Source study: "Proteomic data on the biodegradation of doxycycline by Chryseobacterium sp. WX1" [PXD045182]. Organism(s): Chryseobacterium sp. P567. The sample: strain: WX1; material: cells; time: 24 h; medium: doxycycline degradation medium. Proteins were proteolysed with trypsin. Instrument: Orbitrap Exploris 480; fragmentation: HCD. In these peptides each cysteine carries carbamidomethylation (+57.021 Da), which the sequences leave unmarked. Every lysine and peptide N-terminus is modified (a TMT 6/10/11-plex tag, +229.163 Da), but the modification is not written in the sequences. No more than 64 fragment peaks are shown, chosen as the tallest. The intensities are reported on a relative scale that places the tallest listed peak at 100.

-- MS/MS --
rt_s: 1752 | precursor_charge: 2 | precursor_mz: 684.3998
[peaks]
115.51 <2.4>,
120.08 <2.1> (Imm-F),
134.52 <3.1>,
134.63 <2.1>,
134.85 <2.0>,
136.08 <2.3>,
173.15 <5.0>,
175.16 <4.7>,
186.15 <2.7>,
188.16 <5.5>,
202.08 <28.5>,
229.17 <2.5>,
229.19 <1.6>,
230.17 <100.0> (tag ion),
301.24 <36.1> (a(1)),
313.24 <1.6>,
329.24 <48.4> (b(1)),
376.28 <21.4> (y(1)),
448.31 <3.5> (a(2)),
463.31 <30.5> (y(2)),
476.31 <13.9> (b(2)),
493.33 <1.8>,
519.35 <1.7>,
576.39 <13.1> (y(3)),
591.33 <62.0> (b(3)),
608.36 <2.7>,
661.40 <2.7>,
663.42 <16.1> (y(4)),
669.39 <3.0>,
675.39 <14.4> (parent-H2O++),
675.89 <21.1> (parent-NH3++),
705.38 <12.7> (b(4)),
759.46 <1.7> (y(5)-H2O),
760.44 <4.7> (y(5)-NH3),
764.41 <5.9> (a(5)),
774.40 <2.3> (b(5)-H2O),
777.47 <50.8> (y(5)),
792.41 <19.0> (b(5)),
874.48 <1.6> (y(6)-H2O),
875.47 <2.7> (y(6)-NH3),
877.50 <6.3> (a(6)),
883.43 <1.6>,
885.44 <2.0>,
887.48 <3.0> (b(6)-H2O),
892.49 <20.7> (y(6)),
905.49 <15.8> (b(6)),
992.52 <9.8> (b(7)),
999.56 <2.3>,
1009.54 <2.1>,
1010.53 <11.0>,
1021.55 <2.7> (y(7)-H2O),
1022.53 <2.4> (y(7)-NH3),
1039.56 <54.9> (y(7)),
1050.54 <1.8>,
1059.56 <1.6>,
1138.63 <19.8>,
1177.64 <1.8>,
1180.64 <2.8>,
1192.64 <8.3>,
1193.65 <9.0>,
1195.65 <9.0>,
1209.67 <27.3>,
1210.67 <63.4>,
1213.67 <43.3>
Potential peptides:
* VFDNSLSK (0.99)
Mods: only the fixed ones; Matched intensity: 68%; Backbone bonds with an ion: 7 of 7